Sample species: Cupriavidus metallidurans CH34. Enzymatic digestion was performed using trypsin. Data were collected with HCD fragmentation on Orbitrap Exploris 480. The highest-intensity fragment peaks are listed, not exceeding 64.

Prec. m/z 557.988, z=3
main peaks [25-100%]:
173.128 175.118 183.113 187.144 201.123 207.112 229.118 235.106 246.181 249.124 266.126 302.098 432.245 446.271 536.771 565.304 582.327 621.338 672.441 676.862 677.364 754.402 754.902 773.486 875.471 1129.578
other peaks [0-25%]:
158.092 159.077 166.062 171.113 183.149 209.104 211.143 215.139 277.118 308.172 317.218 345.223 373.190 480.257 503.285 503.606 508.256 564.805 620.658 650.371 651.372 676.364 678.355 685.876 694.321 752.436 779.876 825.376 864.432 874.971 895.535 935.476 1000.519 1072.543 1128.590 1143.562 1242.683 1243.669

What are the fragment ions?
446.271 [y4], 175.118 [y1], 565.304 [b5-NH3], 672.441 [y6], 582.327 [b5], 773.486 [y7], 1000.519 [b9], 752.436 [b7], 158.092 [y1-NH3], 345.223 [y3]

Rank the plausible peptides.
KDQPIIGM(+15.99)TLLTGLR, probability 0.99

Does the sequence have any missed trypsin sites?
Number missed: 1, directly after K1.

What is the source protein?
DUF2147 domain-containing protein (Rmet_3075, Q1LIS9), residues 84 to 98.